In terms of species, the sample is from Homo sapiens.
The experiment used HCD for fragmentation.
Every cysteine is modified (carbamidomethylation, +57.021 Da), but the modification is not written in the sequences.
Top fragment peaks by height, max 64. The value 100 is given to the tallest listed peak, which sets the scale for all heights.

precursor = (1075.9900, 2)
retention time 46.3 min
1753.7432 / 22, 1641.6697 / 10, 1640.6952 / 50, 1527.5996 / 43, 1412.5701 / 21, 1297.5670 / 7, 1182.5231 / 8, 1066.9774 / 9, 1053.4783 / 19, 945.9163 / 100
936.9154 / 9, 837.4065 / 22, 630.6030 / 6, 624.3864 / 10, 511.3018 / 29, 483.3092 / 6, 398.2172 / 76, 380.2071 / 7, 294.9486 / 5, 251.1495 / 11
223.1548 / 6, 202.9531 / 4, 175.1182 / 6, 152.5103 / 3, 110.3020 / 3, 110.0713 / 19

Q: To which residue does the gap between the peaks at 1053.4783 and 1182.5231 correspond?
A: Observed 129.0448, residue mass 129.0426, matched to glutamate (E).

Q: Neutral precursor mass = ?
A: The calculation (m/z − 1.00728) × 2 returns 2149.965 Da.

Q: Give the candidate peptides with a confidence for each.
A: FIHLLDDDESEGEEFTVR (confidence 0.99)

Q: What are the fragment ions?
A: H immonium 110.0713, y1 175.1182, internal-IH-CO 223.1548, internal-IH 251.1495, b3-H2O 380.2071, b3 398.2172, a4 483.3092, b4 511.3018, b5 624.3864, y7 837.4065, y16-H2O 2+ 936.9154, y16 2+ 945.9163, y9 1053.4783, precursor-H2O 2+ 1066.9774, y10 1182.5231, y12 1412.5701, y13 1527.5996, y14 1640.6952

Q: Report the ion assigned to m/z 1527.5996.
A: m/z 1527.5996 is y13: the last 13 residues (DDDESEGEEFTVR), charge 1+.